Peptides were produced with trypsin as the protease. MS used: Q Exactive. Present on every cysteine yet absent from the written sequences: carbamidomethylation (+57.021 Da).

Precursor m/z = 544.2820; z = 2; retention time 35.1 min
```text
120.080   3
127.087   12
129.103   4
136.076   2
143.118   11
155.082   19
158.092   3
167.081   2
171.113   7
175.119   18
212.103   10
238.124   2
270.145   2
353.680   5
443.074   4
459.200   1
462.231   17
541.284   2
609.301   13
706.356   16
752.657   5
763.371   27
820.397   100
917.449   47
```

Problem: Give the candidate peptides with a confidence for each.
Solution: VAPGGPFSAER
P(correct): 99%

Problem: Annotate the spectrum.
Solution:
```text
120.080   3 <imm. F>
127.087   12 <internal-PG-CO>
129.103   4 <?>
136.076   2 <?>
143.118   11 <a2+>
155.082   19 <internal-PG>
158.092   3 <y1-NH3+>
167.081   2 <?>
171.113   7 <b2+>
175.119   18 <y1+>
212.103   10 <internal-PGG>
238.124   2 <?>
270.145   2 <?>
353.680   5 <y6++>
443.074   4 <?>
459.200   1 <?>
462.231   17 <y4+>
541.284   2 <?>
609.301   13 <y5+>
706.356   16 <y6+>
752.657   5 <?>
763.371   27 <y7+>
820.397   100 <y8+>
917.449   47 <y9+>
```

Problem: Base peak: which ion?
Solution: m/z 820.397 corresponds to y8+, i.e. the last 8 residues (GGPFSAER), charge 1+.

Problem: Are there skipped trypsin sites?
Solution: No missed cleavages.

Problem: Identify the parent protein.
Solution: ABC transmembrane type-1 domain-containing protein (HMPREF9195_01267, A0AA87NQT2, Treponema medium), residues 29 to 39.